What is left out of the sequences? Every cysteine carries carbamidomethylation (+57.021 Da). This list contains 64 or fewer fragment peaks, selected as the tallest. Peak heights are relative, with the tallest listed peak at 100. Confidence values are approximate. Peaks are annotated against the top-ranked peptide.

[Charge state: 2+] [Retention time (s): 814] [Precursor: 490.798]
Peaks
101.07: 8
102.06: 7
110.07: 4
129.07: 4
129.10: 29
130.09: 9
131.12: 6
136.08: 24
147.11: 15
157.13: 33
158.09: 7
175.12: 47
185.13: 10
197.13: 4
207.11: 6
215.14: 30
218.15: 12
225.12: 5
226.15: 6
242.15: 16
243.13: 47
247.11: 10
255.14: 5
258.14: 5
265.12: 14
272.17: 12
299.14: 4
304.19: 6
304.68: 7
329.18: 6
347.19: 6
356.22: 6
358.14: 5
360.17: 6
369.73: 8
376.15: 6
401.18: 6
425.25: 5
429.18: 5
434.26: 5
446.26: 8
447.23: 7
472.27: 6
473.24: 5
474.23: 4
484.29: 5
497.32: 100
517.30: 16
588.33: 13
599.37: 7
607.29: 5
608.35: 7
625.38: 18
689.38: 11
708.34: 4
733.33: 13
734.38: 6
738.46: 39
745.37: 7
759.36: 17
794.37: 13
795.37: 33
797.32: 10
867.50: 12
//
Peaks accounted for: [(175.12, "y1 +R"), (272.17, "y2 +P"), (497.32, "y4 +PK"), (625.38, "y5 +Q"), (738.46, "y6 +L"), (369.73, "y6^2"), (867.50, "y7 +Q[Deamidated]"), (434.26, "y7^2"), (243.13, "b2 +LQ[Deamidated]"), (356.22, "b3 +L"), (158.09, "y1-NH3"), (255.14, "y2-NH3"), (608.35, "y5-NH3"), (304.68, "y5-NH3^2"), (225.12, "b2-H2O"), (215.14, "a2"), (226.15, "internal PK"), (242.15, "internal LQ"), (101.07, "immonium Q")]
ID: LQ[Deamidated]LQPKPR
Estimated probability: 99%
Next best: n/a
Mods: deamidation on Q2
Molecular formula: C44H77N13O12
Calculated mass: 979.5815 Da
Share of listed intensity explained: 47%
Backbone bonds with an ion: 6 of 7
Protein's organism: Homo sapiens
Neutral mass: 979.581 Da
Order not shown by the fragments: P5-K6

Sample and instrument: Source species: Homo sapiens. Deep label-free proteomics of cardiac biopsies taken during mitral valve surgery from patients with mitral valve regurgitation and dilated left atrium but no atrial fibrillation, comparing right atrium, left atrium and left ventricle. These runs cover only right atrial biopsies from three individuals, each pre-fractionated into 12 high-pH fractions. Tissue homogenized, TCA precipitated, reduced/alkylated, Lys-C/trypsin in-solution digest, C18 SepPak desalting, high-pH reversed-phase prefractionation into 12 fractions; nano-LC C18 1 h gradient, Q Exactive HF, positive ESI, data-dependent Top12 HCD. Sample conditions: material: right atrium biopsy; clinical group: mitral valve regurgitation; fraction: 8. Proteolysis: trypsin. The experiment used HCD for fragmentation.